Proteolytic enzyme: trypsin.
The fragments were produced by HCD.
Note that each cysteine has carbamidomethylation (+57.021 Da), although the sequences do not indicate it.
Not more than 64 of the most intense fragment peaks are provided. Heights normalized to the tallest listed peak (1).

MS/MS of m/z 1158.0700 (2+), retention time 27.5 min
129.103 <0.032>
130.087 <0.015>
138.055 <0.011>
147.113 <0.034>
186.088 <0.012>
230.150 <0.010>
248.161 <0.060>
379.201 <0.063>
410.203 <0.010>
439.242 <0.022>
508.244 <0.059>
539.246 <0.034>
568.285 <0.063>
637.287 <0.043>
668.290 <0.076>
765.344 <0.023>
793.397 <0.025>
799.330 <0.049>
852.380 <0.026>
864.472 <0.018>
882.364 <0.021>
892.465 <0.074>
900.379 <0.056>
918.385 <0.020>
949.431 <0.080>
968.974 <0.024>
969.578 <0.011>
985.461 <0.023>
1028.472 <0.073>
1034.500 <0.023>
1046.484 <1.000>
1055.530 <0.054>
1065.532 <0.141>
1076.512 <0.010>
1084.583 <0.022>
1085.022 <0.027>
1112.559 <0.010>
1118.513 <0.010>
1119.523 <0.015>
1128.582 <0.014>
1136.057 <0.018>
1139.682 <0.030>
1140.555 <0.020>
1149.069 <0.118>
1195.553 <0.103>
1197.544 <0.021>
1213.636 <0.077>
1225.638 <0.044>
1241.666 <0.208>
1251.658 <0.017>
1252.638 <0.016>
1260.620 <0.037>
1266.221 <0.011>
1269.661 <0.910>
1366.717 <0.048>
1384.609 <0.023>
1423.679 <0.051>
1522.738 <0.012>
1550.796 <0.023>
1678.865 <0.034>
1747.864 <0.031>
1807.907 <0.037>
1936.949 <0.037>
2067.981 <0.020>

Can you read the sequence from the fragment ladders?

Precursor record: m/z 1158.0700 | charge 2+ | neutral mass 2314.125 Da.

Take water plus a proton (19.018) as the start and read the y series from the C-terminus:
y1 147.113: +128.095 = K
y2 248.161: +101.048 = T
y3 379.201: +131.040 = M
y4 508.244: +129.043 = E
y5 637.287: +129.043 = E
y6 765.344: +128.057 = Q
y7 852.380: +87.036 = S
y8 949.431: +97.051 = P
y9 1046.484: +97.053 = P
y11 1260.620: +214.136 = perhaps L/I + T (order unknown)
y12 1423.679: +163.059 = Y
y13 1522.738: +99.059 = V
y15 1747.864: +225.126 = perhaps P + Q (order unknown)
Last y -> MH+ (whole peptide): 567.27 = a stretch of undetermined residues

b series, reading in from the N-terminus, initial value a proton (1.007):
b2 186.088: +185.081 = perhaps A + N, or G + Q (order unknown)
b4 439.242: +253.154 = perhaps P + R (order unknown)
b5 568.285: +129.043 = E
b7 793.397: +225.112 = perhaps P + Q (order unknown)
b8 892.465: +99.068 = V
b9 1055.530: +163.065 = Y
b11 1269.661: +214.131 = perhaps L/I + T (order unknown)
b12 1366.717: +97.056 = P
b14 1550.796: +184.079 = perhaps P + S (order unknown)
b15 1678.865: +128.069 = Q
b16 1807.907: +129.042 = E
b17 1936.949: +129.042 = E
b18 2067.981: +131.032 = M
From the last b ion to the whole peptide (MH+, less water): 229.14 = perhaps K + T (order unknown)

These steps get as far as [185.081][253.154]E[225.112]VY[214.131]PPSQEEMTK, leaving the gaps open.

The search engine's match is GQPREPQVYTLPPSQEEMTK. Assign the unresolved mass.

GQ weighs 185.080, for the gap of 185.081.
PR weighs 253.154, for the gap of 253.154.
PQ weighs 225.111, for the gap of 225.112.
TL weighs 214.132, for the gap of 214.131.
The peptide's calculated mass is 2314.126 Da.

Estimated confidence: confident
Explained peaks: y9 1046.48, b11 1269.66, a11 1241.67, y18^2+ 1065.53, precursor-H2O^2+ 1149.07, y8 949.43, int(PPSQEE) 668.29, b8 892.47, y9-H2O 1028.47, y3 379.20, b5 568.29, y2 248.16, y4 508.24, b9 1055.53, y12 1423.68, b12 1366.72, y5 637.29, y11 1260.62, b17 1936.95, b16 1807.91, y1 147.11, b15 1678.87, int(PPSQE) 539.25, y1-H2O 129.10, y15 1747.86, b19^2+ 1085.02, y7 852.38, b7 793.40, b17^2+ 968.97, b14 1550.80, y6 765.34, b18^2+ 1034.50, b4 439.24, b18 2067.98, a8 864.47, b11-H2O 1251.66, b11-NH3 1252.64, y1-NH3 130.09, y13 1522.74, b2 186.09, y2-H2O 230.15, b19-NH3^2+ 1076.51, int(PPSQ) 410.20